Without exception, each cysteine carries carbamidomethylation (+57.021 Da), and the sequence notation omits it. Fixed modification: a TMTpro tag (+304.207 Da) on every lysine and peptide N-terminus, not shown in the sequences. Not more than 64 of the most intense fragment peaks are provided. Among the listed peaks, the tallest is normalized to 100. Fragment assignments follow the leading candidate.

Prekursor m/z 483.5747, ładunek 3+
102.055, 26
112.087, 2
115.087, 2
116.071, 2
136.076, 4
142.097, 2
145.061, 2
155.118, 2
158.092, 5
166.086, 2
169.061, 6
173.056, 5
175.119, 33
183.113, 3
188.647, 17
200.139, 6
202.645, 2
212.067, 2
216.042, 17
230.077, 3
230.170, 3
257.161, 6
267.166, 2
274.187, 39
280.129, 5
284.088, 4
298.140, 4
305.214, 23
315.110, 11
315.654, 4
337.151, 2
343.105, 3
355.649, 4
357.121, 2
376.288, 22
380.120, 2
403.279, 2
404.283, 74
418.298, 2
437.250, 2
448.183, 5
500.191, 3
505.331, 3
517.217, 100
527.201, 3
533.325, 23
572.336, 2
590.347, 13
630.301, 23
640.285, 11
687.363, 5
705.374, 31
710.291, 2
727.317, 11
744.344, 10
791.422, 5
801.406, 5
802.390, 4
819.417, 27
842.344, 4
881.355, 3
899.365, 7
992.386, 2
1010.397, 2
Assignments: 102.06 imm(E), 112.09 imm(R-NH3), 136.08 imm(Y), 145.06 int(GD-CO), 158.09 y1-NH3, 173.06 int(GD), 175.12 y1, 216.04 imm(Y(ph)), 230.08 int(DN), 257.16 y2-NH3, 274.19 y2, 305.21 whole tag, 315.11 int(Y[Phospho]V-CO), 315.65 y4 2+, 343.11 int(Y[Phospho]V), 357.12 int(IY[Phospho]), 376.29 a1, 404.28 b1, 500.19 y3-NH3, 505.33 a2, 517.22 y3, 533.33 b2, 572.34 b3-H2O, 590.35 b3, 630.30 y4, 687.36 b4-H2O, 705.37 b4, 727.32 y5-NH3, 744.34 y5, 791.42 a5, 801.41 b5-H2O, 802.39 b5-NH3, 819.42 b5, 842.34 y6-NH3, 899.37 y7-NH3
Suggested sequence: VEGDNIY[Phospho]VR
Match probability: 99%
Modified residues: phosphorylation on Y7
Chemical formula: C54[13C]7H99N14[15N]2O22P
Intensity explained: 84%
Bond coverage: 8 of 8
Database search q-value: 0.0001
From protein: Band 4.1-like protein 2 (EPB41L2, O43491)
Location: 617-625
Observed mass: 1447.702 Da
Order not shown by the fragments: none

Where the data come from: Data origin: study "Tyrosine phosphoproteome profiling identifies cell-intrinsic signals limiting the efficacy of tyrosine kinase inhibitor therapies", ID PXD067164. Sample origin: Homo sapiens. Sample details: material: cultured cancer cells; medium: RPMI-1640 with 10% FBS; extract: phosphotyrosine peptide immunoprecipitation then Fe-NTA enrichment. Enzymatic digestion was performed using trypsin. Instrument used: Orbitrap Exploris 480. Fragmentation used: HCD.